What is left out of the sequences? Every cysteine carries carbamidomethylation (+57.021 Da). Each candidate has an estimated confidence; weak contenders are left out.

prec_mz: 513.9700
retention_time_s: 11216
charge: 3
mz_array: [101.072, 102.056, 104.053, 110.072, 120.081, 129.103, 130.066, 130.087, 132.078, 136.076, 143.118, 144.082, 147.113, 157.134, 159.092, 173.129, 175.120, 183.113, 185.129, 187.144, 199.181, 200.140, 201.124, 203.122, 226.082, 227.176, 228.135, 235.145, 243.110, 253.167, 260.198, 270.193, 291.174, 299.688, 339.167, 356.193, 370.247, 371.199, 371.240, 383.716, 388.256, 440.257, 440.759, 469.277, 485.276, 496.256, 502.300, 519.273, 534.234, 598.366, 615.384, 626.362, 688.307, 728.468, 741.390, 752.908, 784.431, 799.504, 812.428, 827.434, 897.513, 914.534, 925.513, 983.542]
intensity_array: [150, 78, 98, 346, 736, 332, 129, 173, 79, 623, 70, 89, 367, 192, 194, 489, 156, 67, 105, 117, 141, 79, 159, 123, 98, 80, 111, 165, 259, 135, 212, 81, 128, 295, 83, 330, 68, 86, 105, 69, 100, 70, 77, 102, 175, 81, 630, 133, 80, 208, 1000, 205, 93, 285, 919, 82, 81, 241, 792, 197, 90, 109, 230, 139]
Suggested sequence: LRQN[Deamidated]LDALLNQLK - tentative, 50% / LRQ[Deamidated]NLDALLNQLK - tentative, 45%
Observed mass: 1538.888 Da
Fragment annotation (first sequence): imm Q 101.07 | y1-H2O 129.10 | y1-NH3 130.09 | y1 147.11 | int AL-CO 157.13 | int AL 185.13 | int LL-CO 199.18 | int LN-CO 200.14 | int LL 227.18 | int LN 228.14 | int NQ 243.11 | b2-NH3 253.17 | y2 260.20 | b2 270.19 | int LNQ 356.19 | y3-H2O 370.25 | b6(2+) 371.20 | y3 388.26 | int LLNQ 469.28 | y4-NH3 485.28 | b4-NH3 496.26 | y4 502.30 | a5 598.37 | y5 615.38 | b5 626.36 | y6 728.47 | b6 741.39 | a7 784.43 | y7 799.50 | b7 812.43 | y8-NH3 897.51 | y8 914.53 | b8 925.51

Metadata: Source species: Homo sapiens. Sample details: material: cells; extract: HLA class I bound peptides (immunoprecipitation); fraction: SCX fraction 3. Fragmentation technique: HCD.